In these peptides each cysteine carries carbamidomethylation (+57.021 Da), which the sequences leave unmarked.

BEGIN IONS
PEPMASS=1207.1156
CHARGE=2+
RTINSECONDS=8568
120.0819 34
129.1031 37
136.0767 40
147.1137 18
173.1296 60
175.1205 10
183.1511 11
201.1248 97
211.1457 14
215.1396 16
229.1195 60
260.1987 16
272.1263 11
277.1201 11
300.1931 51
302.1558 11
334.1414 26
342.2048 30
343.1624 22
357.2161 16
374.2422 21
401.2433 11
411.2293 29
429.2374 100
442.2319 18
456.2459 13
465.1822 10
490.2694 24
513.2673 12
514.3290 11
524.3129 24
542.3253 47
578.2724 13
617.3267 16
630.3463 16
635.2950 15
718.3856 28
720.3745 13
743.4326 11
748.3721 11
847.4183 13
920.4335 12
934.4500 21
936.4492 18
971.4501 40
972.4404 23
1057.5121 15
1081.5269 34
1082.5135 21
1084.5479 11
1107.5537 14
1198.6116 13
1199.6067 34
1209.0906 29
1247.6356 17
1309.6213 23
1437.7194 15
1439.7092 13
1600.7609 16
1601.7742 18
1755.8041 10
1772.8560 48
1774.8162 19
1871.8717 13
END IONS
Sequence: SIVELVGDYKDIFSETNENLK (prob. 99%)
PTMs: none
Chemical formula: C107H169N25O38
Monoisotopic mass: 2412.2060 Da
Bonds covered: 16 of 20
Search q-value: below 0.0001
Source protein: V-type proton ATPase subunit (VMA6, A0A1D8PKX3)
Residues: 265-285
Observed mass: 2412.217 Da
Residues whose order the peaks leave open: S1-I2, G7-D8, D11-I12, N17-E18
Explained peaks: {"imm. F": 120.0819, "y1-H2O+": 129.1031, "imm. Y": 136.0767, "y1+": 147.1137, "a2+": 173.1296, "b2+": 201.1248, "int VE": 229.1195, "y2+": 260.1987, "int VGD": 272.1263, "b3+": 300.1931, "int IVE": 342.2048, "y3-NH3+": 357.2161, "y3+": 374.2422, "a4+": 401.2433, "b4-H2O+": 411.2293, "b4+": 429.2374, "a5+": 514.3290, "b5-H2O+": 524.3129, "b5+": 542.3253, "y5+": 617.3267, "y6+": 718.3856, "y7+": 847.4183, "y8+": 934.4500, "y16++": 936.4492, "y18++": 1057.5121, "y9+": 1081.5269, "prec-NH3++": 1198.6116, "y11+": 1309.6213, "y12+": 1437.7194, "y13+": 1600.7609, "y13+ iso1": 1601.7742, "y15-NH3+": 1755.8041, "y15+": 1772.8560, "y16+": 1871.8717}

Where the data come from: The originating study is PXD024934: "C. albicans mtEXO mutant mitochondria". Derived from Candida albicans. Sample conditions: material: isolated mitochondria; extract: FASP trypsin digest. The proteins were cleaved with trypsin. Fragmentation: HCD; instrument: LTQ Orbitrap Elite.